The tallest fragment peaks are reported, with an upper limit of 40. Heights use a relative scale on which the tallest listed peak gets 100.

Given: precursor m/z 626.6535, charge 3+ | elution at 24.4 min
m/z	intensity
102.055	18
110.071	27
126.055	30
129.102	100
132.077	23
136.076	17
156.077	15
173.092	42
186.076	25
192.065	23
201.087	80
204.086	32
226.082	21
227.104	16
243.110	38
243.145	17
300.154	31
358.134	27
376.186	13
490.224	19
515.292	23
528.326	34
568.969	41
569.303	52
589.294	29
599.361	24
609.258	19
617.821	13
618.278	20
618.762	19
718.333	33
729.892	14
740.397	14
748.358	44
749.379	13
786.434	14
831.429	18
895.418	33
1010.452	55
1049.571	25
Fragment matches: 376.186 = y3 +KND; 490.224 = y4 +N; 589.294 = y5 +V; 718.333 = y6 +E; 831.429 = y7 +L; 201.087 = b2 +AE; 300.154 = b3 +V; 173.092 = a2; 102.055 = imm(E)
Proposed sequence: AEVVSKSASSTLEVNKND
Confidence: probable
Molecular formula: C77H132N22O32
Bonds covered: 7 of 17
Source protein: DNA-directed RNA polymerase II subunit RPB1-like (LOC103520562, A0A1S3DKT0)
Organism: Diaphorina citri
Measured neutral mass: 1876.939 Da
Residues the ladder does not order: A1-E2, V4-T11, K16-D18

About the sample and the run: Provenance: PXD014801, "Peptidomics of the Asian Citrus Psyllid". organism=Diaphorina citri. Protease digestion: not performed. Data acquired on Orbitrap Fusion Lumos.